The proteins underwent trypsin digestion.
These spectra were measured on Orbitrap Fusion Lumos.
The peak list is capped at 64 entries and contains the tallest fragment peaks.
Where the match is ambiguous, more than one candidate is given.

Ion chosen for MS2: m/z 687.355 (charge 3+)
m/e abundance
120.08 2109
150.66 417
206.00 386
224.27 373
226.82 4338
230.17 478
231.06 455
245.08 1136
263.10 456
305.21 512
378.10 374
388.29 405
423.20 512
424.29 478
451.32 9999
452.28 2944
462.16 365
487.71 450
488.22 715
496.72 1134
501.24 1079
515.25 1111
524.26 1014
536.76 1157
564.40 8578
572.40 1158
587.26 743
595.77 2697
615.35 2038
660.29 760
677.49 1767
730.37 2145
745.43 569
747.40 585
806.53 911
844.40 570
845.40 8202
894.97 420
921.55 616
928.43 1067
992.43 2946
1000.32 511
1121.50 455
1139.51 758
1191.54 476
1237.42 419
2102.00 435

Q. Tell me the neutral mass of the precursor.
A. 2059.043 Da; that is (m/z − 1.00728) times 3.

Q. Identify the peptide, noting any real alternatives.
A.
- [TMTpro]-FYDDM[Oxidation]FDELLK[TMTpro] (0.99)

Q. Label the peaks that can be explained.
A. immonium F (120.08), internal DD (231.06), internal DE (245.08), internal FD (263.10), tag ion (305.21), internal DDM[Oxidation] (378.10), a1 (424.29), y1 (451.32), b1 (452.28), y2 (564.40), b2 (615.35), y3 (677.49), b3 (730.37), y4 (806.53), b4 (845.40), y5 (921.55), b5-CH4SO (928.43), b5 (992.43), b6 (1139.51)

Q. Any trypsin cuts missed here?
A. None present.

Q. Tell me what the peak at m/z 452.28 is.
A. The ion b1 gives the peak at m/z 452.28; it corresponds to the first residue (F), charge 1+.

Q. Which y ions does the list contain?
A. y1, y2, y3, y4 and y5.

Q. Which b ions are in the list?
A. b1, b2, b3, b4, b5 and b6.